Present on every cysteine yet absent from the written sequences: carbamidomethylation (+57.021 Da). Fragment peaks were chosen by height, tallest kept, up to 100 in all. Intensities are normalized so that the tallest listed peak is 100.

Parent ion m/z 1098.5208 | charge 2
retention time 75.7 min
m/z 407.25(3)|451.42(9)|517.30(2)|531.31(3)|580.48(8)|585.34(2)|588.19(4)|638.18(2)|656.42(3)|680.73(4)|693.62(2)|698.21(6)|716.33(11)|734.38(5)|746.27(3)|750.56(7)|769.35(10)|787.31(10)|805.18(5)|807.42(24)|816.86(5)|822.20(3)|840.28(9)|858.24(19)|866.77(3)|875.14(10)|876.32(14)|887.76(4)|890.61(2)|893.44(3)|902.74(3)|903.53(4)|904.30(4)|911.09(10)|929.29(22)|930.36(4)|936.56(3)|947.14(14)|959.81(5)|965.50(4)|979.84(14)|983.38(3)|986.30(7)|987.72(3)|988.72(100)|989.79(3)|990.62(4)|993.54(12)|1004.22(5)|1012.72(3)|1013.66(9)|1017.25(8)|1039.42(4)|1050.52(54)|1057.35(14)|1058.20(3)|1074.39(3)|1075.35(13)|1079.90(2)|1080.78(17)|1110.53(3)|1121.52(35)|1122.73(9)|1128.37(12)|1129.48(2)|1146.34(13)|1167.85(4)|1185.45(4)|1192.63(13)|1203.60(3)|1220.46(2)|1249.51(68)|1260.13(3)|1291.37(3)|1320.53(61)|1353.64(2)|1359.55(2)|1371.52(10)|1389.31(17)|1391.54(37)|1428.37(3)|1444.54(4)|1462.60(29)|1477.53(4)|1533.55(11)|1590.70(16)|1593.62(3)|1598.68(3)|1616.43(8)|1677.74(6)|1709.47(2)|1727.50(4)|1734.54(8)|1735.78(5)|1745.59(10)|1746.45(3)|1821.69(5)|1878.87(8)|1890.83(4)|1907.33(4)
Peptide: YGPGSGSGAAAAGAAGGEGGIEYIR
Confidence: 0.99
Modified residues: none
Precursor error: +1.2 ppm
Matched intensity: 76%
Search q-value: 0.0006
Protein match: Major ampullate spidroin 3C variant 1 (MaSp3C1, A0A8X6USJ2)
Location: 2562-2586
Protein's organism: Nephila pilipes
Residues the ladder does not order: Y1-G2, G19-I21, Y23-R25
Identified fragments: y3 (451.42); b7-H2O (588.19); b9-H2O (716.33); b9 (734.38); b10-H2O (787.31); b10 (805.18); y7 (807.42); b11-H2O (858.24); b11 (876.32); b12-H2O (929.29); b12-H2O iso1 (930.36); y8 (936.56); b12 (947.14); b13-H2O (986.30); y23²⁺ (988.72); y9 (993.54); b13 (1004.22); y10 (1050.52); b14-H2O (1057.35); b14-H2O iso1 (1058.20); b14 (1075.35); y11 (1121.52); b15-H2O (1128.37); b15-H2O iso1 (1129.48); b15 (1146.34); b16-H2O (1185.45); y12 (1192.63); b16 (1203.60); y13 (1249.51); y14 (1320.53); b18-H2O (1371.52); b18 (1389.31); y15 (1391.54); b19-H2O (1428.37); y16-H2O (1444.54); y16 (1462.60); y17 (1533.55); y18 (1590.70); b21-H2O (1598.68); b21 (1616.43); y19 (1677.74); b22-H2O (1727.50); y20 (1734.54); b22 (1745.59); b22 iso1 (1746.45); y21 (1821.69); y22 (1878.87); b23-H2O (1890.83)

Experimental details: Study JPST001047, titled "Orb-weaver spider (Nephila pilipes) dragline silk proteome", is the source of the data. The specimen is from Nephila pilipes. Recorded for this sample: material: dragline silk. Peptides were produced with trypsin as the protease. The instrument in this experiment was LTQ Orbitrap. Expect fragment mass errors of up to 0.5 m/z.